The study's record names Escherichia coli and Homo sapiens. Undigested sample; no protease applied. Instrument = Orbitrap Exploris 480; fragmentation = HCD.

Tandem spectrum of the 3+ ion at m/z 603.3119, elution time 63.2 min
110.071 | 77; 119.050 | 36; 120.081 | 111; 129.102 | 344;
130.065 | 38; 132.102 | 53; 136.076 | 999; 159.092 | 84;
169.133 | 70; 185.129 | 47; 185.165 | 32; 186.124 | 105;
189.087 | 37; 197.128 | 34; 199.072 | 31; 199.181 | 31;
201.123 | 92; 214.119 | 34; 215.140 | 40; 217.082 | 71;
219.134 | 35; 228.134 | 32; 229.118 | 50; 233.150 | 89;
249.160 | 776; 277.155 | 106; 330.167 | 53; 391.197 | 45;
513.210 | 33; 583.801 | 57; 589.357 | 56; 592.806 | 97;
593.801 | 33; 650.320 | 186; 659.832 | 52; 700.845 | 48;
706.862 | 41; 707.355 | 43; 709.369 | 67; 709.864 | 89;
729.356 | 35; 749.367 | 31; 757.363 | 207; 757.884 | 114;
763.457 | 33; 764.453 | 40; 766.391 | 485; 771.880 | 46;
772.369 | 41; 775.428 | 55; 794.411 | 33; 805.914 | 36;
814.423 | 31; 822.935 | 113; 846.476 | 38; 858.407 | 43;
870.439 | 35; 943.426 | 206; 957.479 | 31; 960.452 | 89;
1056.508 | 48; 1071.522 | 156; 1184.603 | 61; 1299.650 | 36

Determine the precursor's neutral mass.
Multiplying (m/z − 1.00728) by 3 gives a neutral mass of 1806.914 Da.

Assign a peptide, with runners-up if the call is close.
YINVEREEWKLDTL
Est. probability: 99%

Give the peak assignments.
- y1, 132.102
- y2, 233.150
- y5, 589.357
- y6, 775.428
- y10 2+, 659.832
- y11 2+, 709.369
- y12 2+, 766.391
- y13 2+, 822.935
- b2, 277.155
- b3, 391.197
- y2-H2O, 215.140
- y3-H2O, 330.167
- y12-NH3 2+, 757.884
- y13-NH3 2+, 814.423
- a2, 249.160
- internal-NV-CO, 186.124
- internal-DT-CO, 189.087
- internal-DT-H2O, 199.072
- internal-VE-CO, 201.123
- internal-NV, 214.119
- internal-DT, 217.082
- internal-IN, 228.134
- internal-VE, 229.118
- Y immonium, 136.076
- W immonium, 159.092
- y11 2+ 13C, 709.864

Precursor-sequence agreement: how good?
The theoretical value, m/z 603.3123, yields a relative error of -0.7 ppm.

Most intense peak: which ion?
m/z: 136.076 | Ion: Y immonium | Description: the immonium ion of tyrosine

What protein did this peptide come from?
Eukaryotic initiation factor 4A-I (EIF4A1, P60842, Homo sapiens), residues 250 to 263 (shared; other genes: 1).

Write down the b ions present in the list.
b2 and b3.